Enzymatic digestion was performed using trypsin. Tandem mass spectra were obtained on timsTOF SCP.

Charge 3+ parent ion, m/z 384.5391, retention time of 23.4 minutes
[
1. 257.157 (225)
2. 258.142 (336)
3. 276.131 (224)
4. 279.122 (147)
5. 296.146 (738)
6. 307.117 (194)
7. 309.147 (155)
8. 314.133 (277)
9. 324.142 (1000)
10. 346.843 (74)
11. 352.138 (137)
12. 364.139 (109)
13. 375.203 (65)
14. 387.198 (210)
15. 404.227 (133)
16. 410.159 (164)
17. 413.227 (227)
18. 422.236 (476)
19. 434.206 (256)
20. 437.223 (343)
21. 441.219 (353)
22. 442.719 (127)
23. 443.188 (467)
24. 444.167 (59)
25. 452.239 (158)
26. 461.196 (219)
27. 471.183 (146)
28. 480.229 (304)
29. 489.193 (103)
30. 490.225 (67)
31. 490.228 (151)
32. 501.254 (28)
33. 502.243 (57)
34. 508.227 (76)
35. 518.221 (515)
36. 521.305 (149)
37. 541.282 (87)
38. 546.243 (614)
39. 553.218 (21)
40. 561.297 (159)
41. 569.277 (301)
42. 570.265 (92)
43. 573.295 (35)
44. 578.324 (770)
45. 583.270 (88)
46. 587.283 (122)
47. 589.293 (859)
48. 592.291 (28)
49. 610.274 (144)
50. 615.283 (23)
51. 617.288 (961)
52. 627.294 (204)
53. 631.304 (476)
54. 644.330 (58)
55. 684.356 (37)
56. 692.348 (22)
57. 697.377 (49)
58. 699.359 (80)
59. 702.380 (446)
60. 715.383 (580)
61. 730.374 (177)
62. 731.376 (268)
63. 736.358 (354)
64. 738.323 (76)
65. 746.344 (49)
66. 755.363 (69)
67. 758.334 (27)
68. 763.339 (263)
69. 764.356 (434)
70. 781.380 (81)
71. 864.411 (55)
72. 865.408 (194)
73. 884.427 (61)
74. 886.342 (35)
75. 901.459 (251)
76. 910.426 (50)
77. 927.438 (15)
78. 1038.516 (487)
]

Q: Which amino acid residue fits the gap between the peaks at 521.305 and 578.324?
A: The observed gap, 57.019, agrees with the residue mass of glycine (G), 57.021.

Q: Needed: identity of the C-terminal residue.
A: K, that is, lysine.

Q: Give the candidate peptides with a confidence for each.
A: IHWHGVFQK
Estimated confidence: 0.99

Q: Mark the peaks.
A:
- 257.157: y2-H2O
- 258.142: y2-NH3
- 346.843: y8+++
- 404.227: y3-H2O
- 422.236: y3
- 437.223: b3
- 441.219: int(HGVF)
- 442.719: y7-NH3++
- 461.196: int(HWH)
- 480.229: int(WHGV)
- 518.221: int(HWHG)
- 521.305: y4
- 561.297: y5-NH3
- 578.324: y5
- 631.304: b5
- 702.380: a6
- 715.383: y6
- 730.374: b6
- 884.427: y7-NH3
- 901.459: y7
- 1038.516: y8